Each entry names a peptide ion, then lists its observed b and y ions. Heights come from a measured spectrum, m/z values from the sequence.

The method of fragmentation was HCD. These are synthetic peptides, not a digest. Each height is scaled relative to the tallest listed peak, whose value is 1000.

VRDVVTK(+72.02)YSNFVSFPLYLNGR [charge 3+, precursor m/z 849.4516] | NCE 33
175.119 321 (y1)
416.737 111 (y7²⁺)
622.331 214 (y5)
670.388 101 (b6)
691.359 380 (b11²⁺)
735.415 121 (y6)
832.468 1000 (y7)
870.504 204 (b7)
979.536 340 (y8)
1033.568 169 (b8)
1066.568 938 (y9)
1120.600 126 (b9)
1165.636 275 (y10)
1234.643 346 (b10)

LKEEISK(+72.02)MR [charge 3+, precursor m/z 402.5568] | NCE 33
175.119 918 (y1)
242.186 84 (b2)
253.641 44 (y3²⁺)
297.157 41 (y4²⁺)
306.159 456 (y2)
371.229 96 (b3)
500.271 151 (b4)
506.276 480 (y3)
546.790 24 (y8²⁺)
593.308 1000 (y4)
613.356 29 (b5)
706.392 74 (y5)
835.434 83 (y6)
964.477 77 (y7)

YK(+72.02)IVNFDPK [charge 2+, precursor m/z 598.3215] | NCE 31
147.113 313 (y1)
244.166 1000 (y2)
359.193 92 (y3)
364.187 452 (b2)
416.732 7 (y7²⁺)
477.271 218 (b3)
506.261 36 (y4)
516.790 41 (y8²⁺)
576.339 27 (b4)
620.304 128 (y5)
719.372 233 (y6)
832.456 433 (y7)
1032.572 75 (y8)

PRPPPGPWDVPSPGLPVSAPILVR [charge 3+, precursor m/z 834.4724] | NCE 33
175.119 50 (y1)
254.161 220 (b2)
274.187 9 (y2)
299.208 5 (y5²⁺)
301.674 8 (b6²⁺)
350.200 5 (b7²⁺)
351.214 6 (b3)
387.271 6 (y3)
443.240 14 (b8²⁺)
476.303 121 (y9²⁺)
500.355 6 (y4)
500.754 172 (b9²⁺)
532.845 7 (y10²⁺)
545.319 5 (b5)
550.288 47 (b10²⁺)
597.408 124 (y5)
598.814 25 (b11²⁺)
602.341 39 (b6)
609.882 60 (y12²⁺)
642.330 27 (b12²⁺)
668.445 50 (y6)
701.924 15 (y14²⁺)
719.367 37 (b14²⁺)
755.477 306 (y7)
775.909 60 (b15²⁺)
824.436 7 (b16²⁺)
854.546 101 (y8)
885.473 15 (b8)
951.599 1000 (y9)
1000.500 414 (b9)
1027.575 6 (y20²⁺)
1064.683 23 (y10)
1076.102 14 (y21²⁺)
1099.568 212 (b10)
1121.704 65 (y11)
1124.628 34 (y22²⁺)
1218.757 137 (y12)
1283.653 52 (b12)
1305.789 67 (y13)
1402.842 218 (y14)
1437.727 53 (b14)
1501.910 7 (y15)
1550.811 104 (b15)

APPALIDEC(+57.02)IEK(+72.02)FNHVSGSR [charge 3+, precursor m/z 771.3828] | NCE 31
169.097 1000 (b2)
175.119 818 (y1)
266.150 382 (b3)
319.172 304 (y3)
337.187 141 (b4)
378.691 8 (y7²⁺)
406.204 624 (y4)
450.271 160 (b5)
452.225 39 (y8²⁺)
505.273 193 (y5)
563.355 65 (b6)
616.805 28 (y10²⁺)
756.375 195 (y7)
778.887 28 (b13²⁺)
807.425 16 (b8)
817.883 18 (y13²⁺)
835.908 77 (b14²⁺)
903.443 166 (y8)
931.939 166 (y15²⁺)
1103.559 39 (y9)
1232.602 169 (y10)
1345.686 136 (y11)
1807.868 76 (b15)

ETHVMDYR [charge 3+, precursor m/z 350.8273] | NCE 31
169.595 29 (y2²⁺)
175.119 310 (y1)
227.108 15 (y3²⁺)
234.116 2 (b4²⁺)
292.628 4 (y4²⁺)
338.182 1000 (y2)
368.156 38 (b3)
410.692 33 (y6²⁺)
453.209 599 (y3)
461.216 31 (y7²⁺)
467.225 28 (b4)
584.250 87 (y4)
598.265 4 (b5)
683.318 50 (y5)
713.292 2 (b6)

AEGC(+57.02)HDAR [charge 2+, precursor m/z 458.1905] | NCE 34
175.119 1000 (y1)
201.087 82 (b2)
246.156 64 (y2)
258.108 83 (b3)